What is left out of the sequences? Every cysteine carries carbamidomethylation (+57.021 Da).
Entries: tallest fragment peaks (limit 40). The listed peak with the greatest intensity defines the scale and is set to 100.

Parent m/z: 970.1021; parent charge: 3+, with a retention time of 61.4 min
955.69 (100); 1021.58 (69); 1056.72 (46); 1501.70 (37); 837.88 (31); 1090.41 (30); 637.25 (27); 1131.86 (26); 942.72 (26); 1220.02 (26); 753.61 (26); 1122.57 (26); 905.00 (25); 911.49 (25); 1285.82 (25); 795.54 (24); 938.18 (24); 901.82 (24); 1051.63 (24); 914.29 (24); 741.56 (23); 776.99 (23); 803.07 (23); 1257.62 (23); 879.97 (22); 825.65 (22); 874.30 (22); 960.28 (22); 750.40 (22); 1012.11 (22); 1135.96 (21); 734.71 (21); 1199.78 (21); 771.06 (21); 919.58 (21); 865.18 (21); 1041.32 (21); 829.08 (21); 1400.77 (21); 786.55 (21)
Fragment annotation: 637.25 -> y(5) | 1051.63 -> y(8) +WEV | 1285.82 -> y(10) +SF | 1400.77 -> y(11) +D | 1501.70 -> y(12) +T | 1056.72 -> y(18)++ | 1135.96 -> y(20)++ +SA | 1257.62 -> y(22)++ +DE
Likeliest peptide: SGSYDESAAPAEEITDSFWEVGNYKR
Reliability: 0.90
PTMs: none
Monoisotopic mass: 2907.2835 Da
Backbone bonds with an ion: 8 of 25
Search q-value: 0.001
Protein match: Protein kinase C and casein kinase substrate in neurons protein 1 isoform X1 (PACSIN1, A0ABM5G786)
Protein positions: 2-27
Protein's organism: Pogona vitticeps
Measured neutral mass: 2907.284 Da

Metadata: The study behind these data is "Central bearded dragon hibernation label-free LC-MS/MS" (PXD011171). Taxonomy: Pogona vitticeps. The protein sample was treated with trypsin for digestion. The mass spectrometer was Orbitrap Fusion Lumos. Fragment tolerance: 0.5 m/z.